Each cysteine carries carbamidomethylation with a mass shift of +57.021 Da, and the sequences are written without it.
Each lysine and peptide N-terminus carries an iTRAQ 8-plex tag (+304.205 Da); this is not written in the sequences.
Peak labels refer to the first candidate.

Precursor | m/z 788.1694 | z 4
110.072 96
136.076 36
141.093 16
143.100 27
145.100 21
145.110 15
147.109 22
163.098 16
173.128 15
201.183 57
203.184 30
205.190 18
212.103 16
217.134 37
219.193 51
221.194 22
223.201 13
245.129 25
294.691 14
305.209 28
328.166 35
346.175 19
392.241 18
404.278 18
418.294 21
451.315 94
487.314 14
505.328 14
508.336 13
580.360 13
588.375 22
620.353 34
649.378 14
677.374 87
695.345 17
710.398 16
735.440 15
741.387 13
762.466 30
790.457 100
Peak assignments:
* 451.315 = y(1) +K
* 588.375 = y(2) +H
* 294.691 = y(2)^2
* 735.440 = y(3) +F
* 695.345 = y(8)^2
* 392.241 = b(1) +S
* 505.328 = b(2) +L
* 620.353 = b(3) +D
* 677.374 = b(4) +G
* 790.457 = b(5) +I
* 487.314 = b(2)-18
* 649.378 = a(4)
* 762.466 = a(5)
* 217.134 = int. PF-28
* 245.129 = int. PF
* 328.166 = int. PFT-18
* 346.175 = int. PFT
* 110.072 = immonium H
* 305.209 = cleaved tag
Leading candidate: SLDGIPFTVDAGGLIHCIEDFHK (prob. 90%)
PTMs: only the fixed ones
Chemical formula: C128[13C]14H221N35[15N]2O41S
Monoisotopic mass: 3148.6477 Da
Mass error: +0.3 ppm
Matched intensity: 60%
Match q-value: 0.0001
Precursor neutral mass: 3148.648 Da
Order not fixed by the main ion series: P6-I15, H16-D20

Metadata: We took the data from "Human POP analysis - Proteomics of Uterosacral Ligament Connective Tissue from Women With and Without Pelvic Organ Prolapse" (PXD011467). Organism(s): Homo sapiens. The sample: material: uterosacral ligament connective tissue. The proteins were cleaved with trypsin. Spectrometer: Q Exactive.